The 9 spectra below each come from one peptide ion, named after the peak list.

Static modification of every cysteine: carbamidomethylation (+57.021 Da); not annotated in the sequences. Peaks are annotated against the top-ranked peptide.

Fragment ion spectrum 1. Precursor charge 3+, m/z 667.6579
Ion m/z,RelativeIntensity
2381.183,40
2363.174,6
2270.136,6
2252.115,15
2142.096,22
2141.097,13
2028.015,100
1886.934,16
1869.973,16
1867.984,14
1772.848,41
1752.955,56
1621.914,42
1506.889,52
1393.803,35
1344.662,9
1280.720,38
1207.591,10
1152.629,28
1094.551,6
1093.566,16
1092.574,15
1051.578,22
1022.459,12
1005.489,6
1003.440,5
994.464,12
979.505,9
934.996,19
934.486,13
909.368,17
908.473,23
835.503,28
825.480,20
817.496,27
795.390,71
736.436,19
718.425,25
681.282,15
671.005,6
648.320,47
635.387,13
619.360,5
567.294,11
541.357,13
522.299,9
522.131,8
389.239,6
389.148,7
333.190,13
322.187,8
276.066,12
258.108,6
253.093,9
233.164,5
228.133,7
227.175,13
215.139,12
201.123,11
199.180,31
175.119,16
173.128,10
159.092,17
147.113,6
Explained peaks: 147.11: y1, 389.24: y3, 648.32: y6, 795.39: y7, 908.47: y8, 979.51: y9, 909.37: b7, 1022.46: b8, 994.46: a8, 159.09: imm(W)
Ranking:
  YDWKDSNLALFGSDLEK, probability 0.90
Error: -0.4 ppm
Cleavages seen: 7 of 16
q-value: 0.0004

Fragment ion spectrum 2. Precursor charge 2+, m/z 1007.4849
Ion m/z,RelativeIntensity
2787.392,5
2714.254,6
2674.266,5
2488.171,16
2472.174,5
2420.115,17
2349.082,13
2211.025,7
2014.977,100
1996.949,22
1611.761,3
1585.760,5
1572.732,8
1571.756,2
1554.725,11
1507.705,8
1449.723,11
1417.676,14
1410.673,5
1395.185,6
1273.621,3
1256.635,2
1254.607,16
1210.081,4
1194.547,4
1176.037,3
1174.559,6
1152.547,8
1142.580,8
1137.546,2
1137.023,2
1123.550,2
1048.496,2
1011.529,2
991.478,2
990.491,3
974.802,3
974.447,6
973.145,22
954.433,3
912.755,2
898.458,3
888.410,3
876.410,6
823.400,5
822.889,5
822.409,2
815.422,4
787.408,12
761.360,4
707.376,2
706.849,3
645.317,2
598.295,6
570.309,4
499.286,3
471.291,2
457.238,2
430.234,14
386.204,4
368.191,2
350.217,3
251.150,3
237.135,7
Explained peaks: 876.41: y8, 1152.55: y10, 598.30: b5, 761.36: b6
Ranking:
  ELFAHYTYLSMAAHFGR, probability 0.90
Error: -0.7 ppm
Cleavages seen: 4 of 16
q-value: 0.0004

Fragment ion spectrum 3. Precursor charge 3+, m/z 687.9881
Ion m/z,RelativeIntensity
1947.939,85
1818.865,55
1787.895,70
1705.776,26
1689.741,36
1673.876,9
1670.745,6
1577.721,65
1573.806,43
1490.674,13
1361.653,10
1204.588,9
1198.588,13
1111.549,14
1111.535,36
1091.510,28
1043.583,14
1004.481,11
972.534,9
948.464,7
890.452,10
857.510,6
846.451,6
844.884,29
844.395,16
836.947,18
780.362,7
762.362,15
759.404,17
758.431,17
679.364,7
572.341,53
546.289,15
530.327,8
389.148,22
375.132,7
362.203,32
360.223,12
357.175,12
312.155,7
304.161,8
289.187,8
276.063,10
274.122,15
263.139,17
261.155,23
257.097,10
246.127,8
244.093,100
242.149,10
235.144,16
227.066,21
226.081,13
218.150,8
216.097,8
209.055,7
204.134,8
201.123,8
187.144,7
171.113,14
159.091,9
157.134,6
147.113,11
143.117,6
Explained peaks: 147.11: y1, 204.13: y2, 261.16: y3, 362.20: y4, 572.34: y6, 1111.55: y10, 1198.59: y11, 1361.65: y12, 1490.67: y13, 1577.72: y14, 1705.78: y15, 1818.87: y16, 244.09: b2, 357.18: b3, 780.36: y14-H2O++, 844.40: y15-H2O++, 844.88: y15-NH3++, 226.08: b2-H2O, 227.07: b2-NH3, 216.10: a2, 242.15: internal QI, 159.09: imm(W)
Ranking:
  DQIQSEYSHESWPITGGK, probability 0.99
Error: -0.7 ppm
Cleavages seen: 12 of 17
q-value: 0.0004

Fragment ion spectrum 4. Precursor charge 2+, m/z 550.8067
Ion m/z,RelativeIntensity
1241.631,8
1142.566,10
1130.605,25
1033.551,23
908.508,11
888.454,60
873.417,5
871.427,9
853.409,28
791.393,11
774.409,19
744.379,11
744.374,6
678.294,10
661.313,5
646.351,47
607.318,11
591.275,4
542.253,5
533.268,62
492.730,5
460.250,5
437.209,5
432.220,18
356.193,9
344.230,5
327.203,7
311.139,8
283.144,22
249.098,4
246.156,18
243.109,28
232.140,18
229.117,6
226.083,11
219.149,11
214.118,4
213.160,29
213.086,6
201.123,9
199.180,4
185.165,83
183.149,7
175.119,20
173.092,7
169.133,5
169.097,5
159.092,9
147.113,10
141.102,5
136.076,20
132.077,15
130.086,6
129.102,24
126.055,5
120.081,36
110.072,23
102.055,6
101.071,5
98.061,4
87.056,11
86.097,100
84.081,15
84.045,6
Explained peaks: 175.12: y1, 246.16: y2, 432.22: y4, 533.27: y5, 646.35: y6, 774.41: y7, 888.45: y8, 213.16: b2, 327.20: b3, 871.43: y8-NH3, 185.17: a2, 214.12: internal VN, 243.11: internal NQ, 356.19: internal NQL, 84.05: imm(E-H2O), 86.10: imm(L/I), 87.06: imm(N), 101.07: imm(Q), 102.06: imm(E)
Ranking:
  LVNQLTGEAR, probability 0.99
Error: +0.3 ppm
Cleavages seen: 7 of 9
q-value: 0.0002

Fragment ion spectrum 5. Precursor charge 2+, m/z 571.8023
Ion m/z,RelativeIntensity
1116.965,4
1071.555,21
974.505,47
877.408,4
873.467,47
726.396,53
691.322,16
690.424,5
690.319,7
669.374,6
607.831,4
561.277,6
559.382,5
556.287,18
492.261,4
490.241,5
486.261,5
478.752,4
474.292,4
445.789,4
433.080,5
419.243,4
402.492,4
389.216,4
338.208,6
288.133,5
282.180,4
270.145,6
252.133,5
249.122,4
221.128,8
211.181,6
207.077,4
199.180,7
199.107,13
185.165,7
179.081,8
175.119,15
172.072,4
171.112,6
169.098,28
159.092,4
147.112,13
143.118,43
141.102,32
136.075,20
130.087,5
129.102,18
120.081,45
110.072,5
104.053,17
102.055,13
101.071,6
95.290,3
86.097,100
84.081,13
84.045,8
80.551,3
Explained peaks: 175.12: y1, 556.29: y4, 669.37: y5, 726.40: y6, 873.47: y7, 974.51: y8, 1071.56: y9, 169.10: b2, 270.15: b3, 478.75: y8-H2O++, 252.13: b3-H2O, 141.10: a2, 143.12: internal GI-CO, 171.11: internal GI, 199.11: internal PT, 221.13: internal TF-CO, 249.12: internal TF, 86.10: imm(L/I), 120.08: imm(F)
Ranking:
  APTFGIFSFR, probability 0.99
Error: -1.7 ppm
Cleavages seen: 7 of 9
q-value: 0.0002

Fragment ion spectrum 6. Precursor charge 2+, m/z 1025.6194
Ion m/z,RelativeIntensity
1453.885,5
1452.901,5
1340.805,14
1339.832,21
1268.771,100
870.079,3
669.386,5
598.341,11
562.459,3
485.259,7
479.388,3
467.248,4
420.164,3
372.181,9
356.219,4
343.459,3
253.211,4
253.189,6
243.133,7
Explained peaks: 1268.77: y12, 1339.83: y13, 1452.90: y14, 243.13: b2, 372.18: b3, 485.26: b4, 598.34: b5, 467.25: b4-H2O, 356.22: internal LEI
Ranking:
  ELEILIAPGGIVPVLTFLR, probability 0.90
Error: +0.2 ppm
Cleavages seen: 6 of 18
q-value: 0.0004

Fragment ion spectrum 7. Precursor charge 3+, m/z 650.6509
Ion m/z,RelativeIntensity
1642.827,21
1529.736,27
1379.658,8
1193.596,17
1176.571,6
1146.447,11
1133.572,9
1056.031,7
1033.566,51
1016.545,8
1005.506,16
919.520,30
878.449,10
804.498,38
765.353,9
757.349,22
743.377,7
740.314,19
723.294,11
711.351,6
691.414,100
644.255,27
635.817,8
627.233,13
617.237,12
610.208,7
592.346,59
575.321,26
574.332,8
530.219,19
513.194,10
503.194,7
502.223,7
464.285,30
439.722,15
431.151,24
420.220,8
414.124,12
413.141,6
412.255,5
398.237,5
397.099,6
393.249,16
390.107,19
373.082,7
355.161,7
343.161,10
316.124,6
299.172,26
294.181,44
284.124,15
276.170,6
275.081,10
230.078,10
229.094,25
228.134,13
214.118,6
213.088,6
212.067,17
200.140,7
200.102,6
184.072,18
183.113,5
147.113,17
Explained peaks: 147.11: y1, 294.18: y2, 393.25: y3, 464.29: y4, 592.35: y5, 691.41: y6, 804.50: y7, 919.52: y8, 1033.57: y9, 1193.60: y10, 229.09: b2, 316.12: b3, 431.15: b4, 530.22: b5, 757.35: b7, 1146.45: b10, 276.17: y2-H2O, 575.32: y5-NH3, 1016.55: y9-NH3, 1176.57: y10-NH3, 212.07: b2-NH3, 413.14: b4-H2O, 414.12: b4-NH3, 513.19: b5-NH3, 627.23: b6-NH3, 740.31: b7-NH3, 502.22: a5, 200.10: internal QA, 200.14: internal NL-CO, 214.12: internal VN, 228.13: internal NL, 230.08: internal ND, 275.08: internal CN, 299.17: internal VQA, 343.16: internal NDL, 390.11: internal CND, 398.24: internal VQAV, 412.26: internal LVQA, 503.19: internal LCND
Ranking:
  NNSDVNLCNDLVQAVFK, probability 0.99
Error: -0.2 ppm
Cleavages seen: 14 of 16
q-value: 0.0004

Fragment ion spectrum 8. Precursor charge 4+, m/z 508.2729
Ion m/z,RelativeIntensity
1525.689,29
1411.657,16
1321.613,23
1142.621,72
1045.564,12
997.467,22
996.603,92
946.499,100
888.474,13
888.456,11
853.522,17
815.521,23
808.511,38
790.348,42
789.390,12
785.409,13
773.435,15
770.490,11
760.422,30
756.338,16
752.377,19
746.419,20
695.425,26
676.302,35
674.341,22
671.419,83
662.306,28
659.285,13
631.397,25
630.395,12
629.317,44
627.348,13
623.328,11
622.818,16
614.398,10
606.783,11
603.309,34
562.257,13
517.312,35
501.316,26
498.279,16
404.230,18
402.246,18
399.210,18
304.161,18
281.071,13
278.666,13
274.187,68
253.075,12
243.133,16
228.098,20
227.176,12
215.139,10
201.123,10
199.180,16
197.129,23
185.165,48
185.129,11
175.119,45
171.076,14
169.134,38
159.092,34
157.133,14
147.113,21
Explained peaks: 147.11: y1, 760.42: y6, 946.50: y7, 1045.56: y8, 1142.62: y9, 627.35: b6, 888.46: b8, 185.17: a2, 159.09: imm(W)
Ranking:
  VIKDNGFNPVWNEEIKK, probability 0.90
Error: -0.4 ppm
Cleavages seen: 6 of 16
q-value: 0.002

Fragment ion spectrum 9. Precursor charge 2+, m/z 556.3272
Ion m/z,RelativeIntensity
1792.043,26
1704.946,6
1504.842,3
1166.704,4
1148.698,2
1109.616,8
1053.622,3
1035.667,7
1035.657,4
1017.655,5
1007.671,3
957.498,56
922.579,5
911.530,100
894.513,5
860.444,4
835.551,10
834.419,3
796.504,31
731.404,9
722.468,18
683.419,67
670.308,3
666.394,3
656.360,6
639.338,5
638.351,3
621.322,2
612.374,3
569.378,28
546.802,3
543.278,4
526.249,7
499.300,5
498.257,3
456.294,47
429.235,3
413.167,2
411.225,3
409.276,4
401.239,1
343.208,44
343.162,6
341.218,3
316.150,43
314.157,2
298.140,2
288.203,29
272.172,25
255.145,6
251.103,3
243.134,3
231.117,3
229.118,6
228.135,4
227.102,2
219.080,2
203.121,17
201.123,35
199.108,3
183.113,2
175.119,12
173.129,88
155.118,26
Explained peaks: 175.12: y1, 272.17: y2, 343.21: y3, 456.29: y4, 569.38: y5, 683.42: y6, 796.50: y7, 911.53: y8, 201.12: b2, 316.15: b3, 429.24: b4, 543.28: b5, 656.36: b6, 255.15: y2-NH3, 666.39: y6-NH3, 183.11: b2-H2O, 298.14: b3-H2O, 411.23: b4-H2O, 526.25: b5-NH3, 638.35: b6-H2O, 639.34: b6-NH3, 173.13: a2, 401.24: a4, 228.14: internal LN, 229.12: internal LD, 341.22: internal LNL, 343.16: internal DLN
Ranking:
  SLDLNLLAPR, probability 0.99
Error: +0.1 ppm
Cleavages seen: 8 of 9
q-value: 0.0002

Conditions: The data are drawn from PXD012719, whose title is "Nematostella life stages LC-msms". Material from Nematostella vectensis was analysed. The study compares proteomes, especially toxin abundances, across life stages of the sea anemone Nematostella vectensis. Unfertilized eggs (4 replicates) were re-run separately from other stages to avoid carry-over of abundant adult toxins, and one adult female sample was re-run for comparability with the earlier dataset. Proteins were cut into peptides with trypsin. The mass spectrometer was Q Exactive. The software merged each recognised isotope cluster into one peak at charge 1.